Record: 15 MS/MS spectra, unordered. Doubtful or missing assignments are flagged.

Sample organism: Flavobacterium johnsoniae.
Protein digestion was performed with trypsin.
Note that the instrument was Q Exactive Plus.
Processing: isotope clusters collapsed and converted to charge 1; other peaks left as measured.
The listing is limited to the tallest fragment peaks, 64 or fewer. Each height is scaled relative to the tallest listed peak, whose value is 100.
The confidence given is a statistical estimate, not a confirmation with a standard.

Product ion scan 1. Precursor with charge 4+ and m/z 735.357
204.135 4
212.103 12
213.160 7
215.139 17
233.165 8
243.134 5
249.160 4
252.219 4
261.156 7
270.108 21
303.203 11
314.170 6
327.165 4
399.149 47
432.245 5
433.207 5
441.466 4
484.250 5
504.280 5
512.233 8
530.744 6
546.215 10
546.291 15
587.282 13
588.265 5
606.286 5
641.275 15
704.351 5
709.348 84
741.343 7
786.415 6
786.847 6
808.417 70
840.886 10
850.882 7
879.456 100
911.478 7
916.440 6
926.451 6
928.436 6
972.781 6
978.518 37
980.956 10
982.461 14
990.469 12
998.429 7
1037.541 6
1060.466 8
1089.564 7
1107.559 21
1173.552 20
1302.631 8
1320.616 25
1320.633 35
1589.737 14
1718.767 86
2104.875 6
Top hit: DKN(+0.98)HYSNVTLFPGDEIEVAVYNEGVK, low, 50%; DKNHYSN(+0.98)VTLFPGDEIEVAVYNEGVK, low, 45%
Positional isomers that this scan does not fully resolve.
Peak labels, taking the likeliest candidate: 303.20 is y3 +GVK, 432.25 is y4 +E, 546.29 is y5 +N, 709.35 is y6 +Y, 808.42 is y7 +V, 879.46 is y8 +A, 978.52 is y9 +V, 1107.56 is y10 +E, 1060.47 is b9, 530.74 is b9^2, 1173.55 is b10 +L, 587.28 is b10^2, 1320.62 is b11 +F, 1589.74 is b14 +PGD, 1718.77 is b15 +E, 916.44 is b16^2 +I, 980.96 is b17^2 +E, 1089.56 is y10-H2O, 641.28 is b5-H2O, 1302.63 is b11-H2O, 786.85 is b14-NH3^2, 850.88 is b15-H2O^2, 215.14 is int TL, 243.13 is int EI, 270.11 is int PGD, 399.15 is int PGDE, 512.23 is int PGDEI

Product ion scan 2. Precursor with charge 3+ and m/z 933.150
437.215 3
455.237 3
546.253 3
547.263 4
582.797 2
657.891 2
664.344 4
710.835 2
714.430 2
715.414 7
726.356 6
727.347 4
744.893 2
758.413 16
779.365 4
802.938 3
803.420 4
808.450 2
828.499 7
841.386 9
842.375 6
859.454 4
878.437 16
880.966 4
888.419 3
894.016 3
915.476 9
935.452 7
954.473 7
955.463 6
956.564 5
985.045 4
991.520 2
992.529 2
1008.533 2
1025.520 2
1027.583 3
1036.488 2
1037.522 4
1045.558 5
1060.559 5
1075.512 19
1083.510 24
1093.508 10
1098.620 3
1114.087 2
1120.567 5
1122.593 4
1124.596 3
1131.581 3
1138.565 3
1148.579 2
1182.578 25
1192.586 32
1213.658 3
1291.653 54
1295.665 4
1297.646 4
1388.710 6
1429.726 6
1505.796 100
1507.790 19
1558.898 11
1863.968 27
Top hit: MSK(+14.02)GEELFTGVVPILVELDGDVNGHK, very low, 30%; MSKGE(+14.02)ELFTGVVPILVELDGDVNGHK, very low, 5%
Positional isomers that this scan does not fully resolve.
Peak labels, taking the likeliest candidate: 455.24 is y4, 726.36 is y7 +GDV, 841.39 is y8 +D, 954.47 is y9 +L, 1083.51 is y10 +E, 1182.58 is y11 +V, 1295.67 is y12 +L, 1505.80 is y14 +PI, 802.94 is y15^2 +V, 880.97 is y17^2 +GV, 547.26 is b5, 808.45 is b15^2, 1122.59 is b21^2, 582.80 is y11-H2O^2, 744.89 is y14-NH3^2

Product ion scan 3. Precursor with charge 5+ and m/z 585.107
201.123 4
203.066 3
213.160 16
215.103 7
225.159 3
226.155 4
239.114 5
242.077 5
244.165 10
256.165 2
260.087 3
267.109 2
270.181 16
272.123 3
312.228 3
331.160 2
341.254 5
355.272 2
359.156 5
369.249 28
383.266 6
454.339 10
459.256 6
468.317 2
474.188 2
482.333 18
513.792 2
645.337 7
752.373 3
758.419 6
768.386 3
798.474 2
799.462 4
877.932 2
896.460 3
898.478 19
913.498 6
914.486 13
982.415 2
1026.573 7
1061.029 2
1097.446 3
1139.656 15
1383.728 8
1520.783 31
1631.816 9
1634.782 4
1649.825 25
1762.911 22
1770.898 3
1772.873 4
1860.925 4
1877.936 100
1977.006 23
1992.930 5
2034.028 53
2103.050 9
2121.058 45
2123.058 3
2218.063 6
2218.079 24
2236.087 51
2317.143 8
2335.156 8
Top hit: not identified

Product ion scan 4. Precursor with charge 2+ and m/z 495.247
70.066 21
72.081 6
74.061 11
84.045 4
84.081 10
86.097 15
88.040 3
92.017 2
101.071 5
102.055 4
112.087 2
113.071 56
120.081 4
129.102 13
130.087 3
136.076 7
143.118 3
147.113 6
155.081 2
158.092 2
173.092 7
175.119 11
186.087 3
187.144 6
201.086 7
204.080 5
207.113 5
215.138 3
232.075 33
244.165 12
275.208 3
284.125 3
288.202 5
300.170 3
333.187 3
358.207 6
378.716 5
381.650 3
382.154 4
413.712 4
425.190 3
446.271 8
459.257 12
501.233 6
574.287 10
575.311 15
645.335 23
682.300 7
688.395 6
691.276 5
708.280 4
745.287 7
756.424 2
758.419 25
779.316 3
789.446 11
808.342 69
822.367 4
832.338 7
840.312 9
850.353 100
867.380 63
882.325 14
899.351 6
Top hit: (+43.01)-GMIWTNPK, moderate, 80%
Peak labels: 147.11 is y1 +K, 244.17 is y2 +P, 358.21 is y3 +N, 459.26 is y4 +T, 645.34 is y5 +W, 758.42 is y6 +I, 232.08 is b2 +(+43.01)-GM, 129.10 is y1-H2O, 130.09 is y1-NH3, 204.08 is a2, 70.07 is imm P, 74.06 is imm T, 84.08 is imm K-NH3, 86.10 is imm L/I

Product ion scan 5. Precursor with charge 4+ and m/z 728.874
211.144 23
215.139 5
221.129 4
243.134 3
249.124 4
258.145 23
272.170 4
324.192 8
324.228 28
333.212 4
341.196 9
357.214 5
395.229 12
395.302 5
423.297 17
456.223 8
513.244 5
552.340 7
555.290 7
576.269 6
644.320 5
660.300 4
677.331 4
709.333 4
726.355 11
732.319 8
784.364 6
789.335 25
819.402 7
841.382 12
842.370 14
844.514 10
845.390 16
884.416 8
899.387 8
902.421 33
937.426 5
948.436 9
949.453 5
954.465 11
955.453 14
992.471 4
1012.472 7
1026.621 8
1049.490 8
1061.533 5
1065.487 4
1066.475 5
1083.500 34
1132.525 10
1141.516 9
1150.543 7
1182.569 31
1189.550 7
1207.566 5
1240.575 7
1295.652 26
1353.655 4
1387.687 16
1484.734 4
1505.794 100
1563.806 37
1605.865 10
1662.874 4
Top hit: PILVEITYEDGTKDNYQYPAQIWR, low, 50%
Peak labels: 992.47 is y16^2, 211.14 is b2 +PI, 324.23 is b3 +L, 423.30 is b4 +V, 552.34 is b5 +E, 1065.49 is y17-NH3^2, 395.30 is a4

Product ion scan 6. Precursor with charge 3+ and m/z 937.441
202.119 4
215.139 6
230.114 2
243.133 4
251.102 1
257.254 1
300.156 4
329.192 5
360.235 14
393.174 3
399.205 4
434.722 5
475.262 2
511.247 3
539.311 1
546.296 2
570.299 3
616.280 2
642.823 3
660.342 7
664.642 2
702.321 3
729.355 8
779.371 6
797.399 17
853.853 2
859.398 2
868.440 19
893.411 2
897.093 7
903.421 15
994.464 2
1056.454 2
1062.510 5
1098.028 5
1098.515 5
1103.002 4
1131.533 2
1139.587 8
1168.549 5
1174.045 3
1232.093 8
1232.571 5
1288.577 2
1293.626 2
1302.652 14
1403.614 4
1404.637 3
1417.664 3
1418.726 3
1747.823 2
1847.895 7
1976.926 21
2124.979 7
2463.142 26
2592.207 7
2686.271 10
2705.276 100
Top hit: IEGAGM(+57.02)AFESETIDYGTIAHNADGKR, low, 50%; (+57.02)-IEGAGMAFESETIDYGTIAHNADGKR, very low, 10%; IE(+57.02)GAGMAFESETIDYGTIAHNADGKR, very low, 5%
Positional isomers that this scan does not fully resolve.
Peak labels, taking the likeliest candidate: 360.24 is y3 +GKR, 475.26 is y4 +D, 546.30 is y5 +A, 660.34 is y6 +N, 797.40 is y7 +H, 399.21 is y7^2, 868.44 is y8 +A, 434.72 is y8^2, 1139.59 is y11 +GTI, 570.30 is y11^2, 1302.65 is y12 +Y, 1417.66 is y13 +D, 1847.90 is y17, 1976.93 is y18 +E, 1062.51 is y19^2 +F, 1098.03 is y20^2 +A, 243.13 is b2 +IE, 300.16 is b3 +G, 616.28 is b6 +AGM(+57.02), 642.82 is y12-H2O^2, 215.14 is a2

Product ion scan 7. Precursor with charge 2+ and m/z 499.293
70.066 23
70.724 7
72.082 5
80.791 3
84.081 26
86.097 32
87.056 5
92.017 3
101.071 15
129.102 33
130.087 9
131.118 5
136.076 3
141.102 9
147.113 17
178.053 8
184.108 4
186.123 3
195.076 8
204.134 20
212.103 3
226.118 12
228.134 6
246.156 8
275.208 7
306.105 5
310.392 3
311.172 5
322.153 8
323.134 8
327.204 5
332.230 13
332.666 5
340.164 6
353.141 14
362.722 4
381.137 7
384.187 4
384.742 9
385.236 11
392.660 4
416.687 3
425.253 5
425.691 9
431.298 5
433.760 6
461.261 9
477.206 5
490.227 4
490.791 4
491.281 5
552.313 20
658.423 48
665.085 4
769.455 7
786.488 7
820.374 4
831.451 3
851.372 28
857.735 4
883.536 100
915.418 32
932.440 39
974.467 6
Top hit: NPQGGIVK(+57.02)K, moderate, 75%
Peak labels: 147.11 is y1 +K, 332.23 is y2 +K(+57.02), 431.30 is y3 +V, 658.42 is y6 +GGI, 786.49 is y7 +Q, 883.54 is y8 +P, 212.10 is b2 +NP, 340.16 is b3 +Q, 129.10 is y1-H2O, 130.09 is y1-NH3, 769.46 is y7-NH3, 385.24 is y7-NH3^2, 433.76 is y8-NH3^2, 195.08 is b2-NH3, 322.15 is b3-H2O, 323.13 is b3-NH3, 87.06 is a1, 184.11 is a2, 226.12 is int PQ, 228.13 is int GGI, 327.20 is int GGIV, 552.31 is int PQGGIV, 70.07 is imm P, 72.08 is imm V, 84.08 is imm K-NH3, 86.10 is imm L/I, 101.07 is imm Q

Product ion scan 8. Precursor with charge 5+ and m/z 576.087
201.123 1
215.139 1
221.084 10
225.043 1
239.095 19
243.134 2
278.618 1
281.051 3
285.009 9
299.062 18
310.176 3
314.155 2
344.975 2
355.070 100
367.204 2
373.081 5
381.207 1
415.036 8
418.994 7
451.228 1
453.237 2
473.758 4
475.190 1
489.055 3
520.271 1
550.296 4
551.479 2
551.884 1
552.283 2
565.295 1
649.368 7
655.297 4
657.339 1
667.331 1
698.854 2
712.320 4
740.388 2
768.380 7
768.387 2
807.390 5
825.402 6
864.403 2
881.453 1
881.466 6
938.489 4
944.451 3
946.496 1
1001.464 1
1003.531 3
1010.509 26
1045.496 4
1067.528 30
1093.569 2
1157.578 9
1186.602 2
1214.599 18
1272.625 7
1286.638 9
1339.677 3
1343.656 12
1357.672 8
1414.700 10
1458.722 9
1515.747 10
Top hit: unidentified

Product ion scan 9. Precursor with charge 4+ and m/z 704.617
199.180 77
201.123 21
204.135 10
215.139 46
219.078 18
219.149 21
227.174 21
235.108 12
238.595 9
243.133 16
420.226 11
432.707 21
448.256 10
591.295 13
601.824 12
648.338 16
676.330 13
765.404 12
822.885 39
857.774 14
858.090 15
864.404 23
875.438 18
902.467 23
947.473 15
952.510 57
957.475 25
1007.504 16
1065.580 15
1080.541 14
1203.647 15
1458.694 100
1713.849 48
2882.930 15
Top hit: IIEGKDFVAQNAYYHLGLSYLNTGK with an M+1 precursor, moderate, 75%; IIEGKDFVAQN(+0.98)AYYHLGLSYLNTGK, very low, 10%
The 1 Da shift has two readings: isotope or deamidation.
Peak labels, taking the likeliest candidate: 204.14 is y2 +GK, 448.26 is y8^2, 952.51 is y9 +G, 1065.58 is y10 +L, 601.82 is y11^2 +H, 1713.85 is y15, 227.17 is b2 +II, 875.44 is b15^2, 199.18 is a2

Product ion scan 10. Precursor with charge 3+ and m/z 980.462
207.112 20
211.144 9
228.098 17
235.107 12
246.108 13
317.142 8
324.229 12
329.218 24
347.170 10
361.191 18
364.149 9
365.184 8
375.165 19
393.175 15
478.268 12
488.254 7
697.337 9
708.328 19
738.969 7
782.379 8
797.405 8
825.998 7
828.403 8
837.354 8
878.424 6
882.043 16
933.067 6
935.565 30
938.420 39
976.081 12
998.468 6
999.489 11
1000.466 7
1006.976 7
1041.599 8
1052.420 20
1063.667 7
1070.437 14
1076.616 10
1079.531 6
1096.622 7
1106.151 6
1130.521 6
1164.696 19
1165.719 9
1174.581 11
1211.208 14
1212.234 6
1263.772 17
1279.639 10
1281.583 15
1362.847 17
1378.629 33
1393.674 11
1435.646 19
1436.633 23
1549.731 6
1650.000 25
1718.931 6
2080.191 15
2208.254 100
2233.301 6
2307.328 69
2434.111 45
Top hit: TGSFISSTFYGDKLPDWVTEFNNE(+57.02)K, very low, 35%
Peak labels: 708.33 is y5, 938.42 is y7 +TE, 1435.65 is y11, 1130.52 is y18^2, 2434.11 is y20 +SS, 246.11 is b3 +TGS, 393.18 is b4 +F, 228.10 is b3-H2O, 375.17 is b4-H2O, 488.25 is b5-H2O

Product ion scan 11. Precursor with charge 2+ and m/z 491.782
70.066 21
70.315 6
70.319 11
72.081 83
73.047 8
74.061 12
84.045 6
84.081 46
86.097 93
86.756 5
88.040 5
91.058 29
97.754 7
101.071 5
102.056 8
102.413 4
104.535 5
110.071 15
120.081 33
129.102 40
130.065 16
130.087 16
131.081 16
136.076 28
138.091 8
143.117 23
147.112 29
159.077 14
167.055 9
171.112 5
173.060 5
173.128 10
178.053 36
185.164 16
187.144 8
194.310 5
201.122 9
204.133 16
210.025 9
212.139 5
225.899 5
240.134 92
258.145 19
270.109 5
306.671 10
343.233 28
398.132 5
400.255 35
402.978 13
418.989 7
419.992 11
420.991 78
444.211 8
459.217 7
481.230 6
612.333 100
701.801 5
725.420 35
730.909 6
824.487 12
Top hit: GTVLPD(+57.02)PVK, moderate, 70%
Peak labels: 147.11 is y1 +K, 343.23 is y3 +PV, 612.33 is y5 +PD(+57.02), 306.67 is y5^2, 725.42 is y6 +L, 824.49 is y7 +V, 159.08 is b2 +GT, 258.15 is b3 +V, 129.10 is y1-H2O, 130.09 is y1-NH3, 240.13 is b3-H2O, 131.08 is a2, 173.13 is int TV-CO, 201.12 is int TV, 270.11 is int PD(+57.02), 70.07 is imm P, 72.08 is imm V, 74.06 is imm T, 84.08 is imm K-NH3, 86.10 is imm L/I

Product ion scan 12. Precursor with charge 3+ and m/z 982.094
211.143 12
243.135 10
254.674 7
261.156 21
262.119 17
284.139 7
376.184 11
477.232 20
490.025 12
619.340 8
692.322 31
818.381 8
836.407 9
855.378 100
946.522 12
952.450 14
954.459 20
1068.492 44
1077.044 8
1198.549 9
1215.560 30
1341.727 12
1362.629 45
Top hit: SDNSDLENWYGNSVFFNVYSQTDNK with an M+1 precursor, high, 85%
Modified residues: none
Peak labels: 261.16 is y2 +NK, 376.18 is y3 +D, 477.23 is y4 +T, 692.32 is y6 +SQ, 855.38 is y7 +Y, 954.46 is y8 +V, 1068.49 is y9 +N, 1215.56 is y10 +F, 1362.63 is y11 +F, 1198.55 is y10-NH3, 243.14 is int LE, 262.12 is int FN

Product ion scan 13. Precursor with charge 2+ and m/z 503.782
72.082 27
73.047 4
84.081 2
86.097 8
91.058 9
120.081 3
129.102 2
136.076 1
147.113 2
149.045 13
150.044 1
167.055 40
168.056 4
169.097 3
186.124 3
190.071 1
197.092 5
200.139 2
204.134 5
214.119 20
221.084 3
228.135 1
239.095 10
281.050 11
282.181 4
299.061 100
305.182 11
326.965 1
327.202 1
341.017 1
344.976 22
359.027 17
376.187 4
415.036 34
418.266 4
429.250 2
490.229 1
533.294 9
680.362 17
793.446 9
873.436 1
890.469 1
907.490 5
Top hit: VNIFDITGK, very high, 99%
Modified residues: none
Peak labels: 147.11 is y1 +K, 204.13 is y2 +G, 305.18 is y3 +T, 418.27 is y4 +I, 533.29 is y5 +D, 680.36 is y6 +F, 793.45 is y7 +I, 907.49 is y8 +N, 214.12 is b2 +VN, 327.20 is b3 +I, 129.10 is y1-H2O, 890.47 is y8-NH3, 197.09 is b2-NH3, 186.12 is a2, 376.19 is int IFD, 490.23 is int NIFD, 72.08 is imm V, 84.08 is imm K-NH3, 86.10 is imm L/I, 120.08 is imm F

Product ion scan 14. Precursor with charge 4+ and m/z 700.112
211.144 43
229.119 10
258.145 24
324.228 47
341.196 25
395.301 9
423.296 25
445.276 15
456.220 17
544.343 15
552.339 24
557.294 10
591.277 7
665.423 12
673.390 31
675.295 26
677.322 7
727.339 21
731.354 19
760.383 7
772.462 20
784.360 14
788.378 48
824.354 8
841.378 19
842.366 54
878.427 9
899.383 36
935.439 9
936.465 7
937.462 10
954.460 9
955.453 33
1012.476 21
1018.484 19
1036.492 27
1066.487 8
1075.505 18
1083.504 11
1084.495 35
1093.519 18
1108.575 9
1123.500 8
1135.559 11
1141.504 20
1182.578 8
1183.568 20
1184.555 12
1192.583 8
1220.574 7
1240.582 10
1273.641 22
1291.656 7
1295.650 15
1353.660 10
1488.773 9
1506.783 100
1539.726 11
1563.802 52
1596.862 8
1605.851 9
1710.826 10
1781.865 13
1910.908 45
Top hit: GADYIAVWGKHPEDVAAEIVEVGGAIK with an M+3 precursor, high, 90%
Modified residues: none
Peak labels: 445.28 is y5, 544.34 is y6 +V, 673.39 is y7 +E, 772.46 is y8 +V, 1596.86 is y16, 591.28 is b6, 1295.65 is b12, 1539.73 is b14 +ED, 955.45 is b18^2

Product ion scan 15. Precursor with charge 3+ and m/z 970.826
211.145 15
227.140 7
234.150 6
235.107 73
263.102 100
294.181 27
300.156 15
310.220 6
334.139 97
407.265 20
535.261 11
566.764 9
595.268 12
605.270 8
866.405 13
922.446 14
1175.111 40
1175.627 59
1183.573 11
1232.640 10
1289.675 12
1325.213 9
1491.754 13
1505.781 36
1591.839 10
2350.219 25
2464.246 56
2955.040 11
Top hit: DFAIDPTGNYLLVGH(+57.02)QYTNDIVIFK, very low, 20%; DFAIDPTGNYLLVGHQYTND(+57.02)IVIFK, very low, 15%
Positional isomers that this scan does not fully resolve.
Peak labels, taking the likeliest candidate: 294.18 is y2 +FK, 407.27 is y3 +I, 1491.75 is y12, 1175.11 is y20^2, 2464.25 is y21 +D, 263.10 is b2 +DF, 334.14 is b3 +A, 235.11 is a2, 300.16 is int AID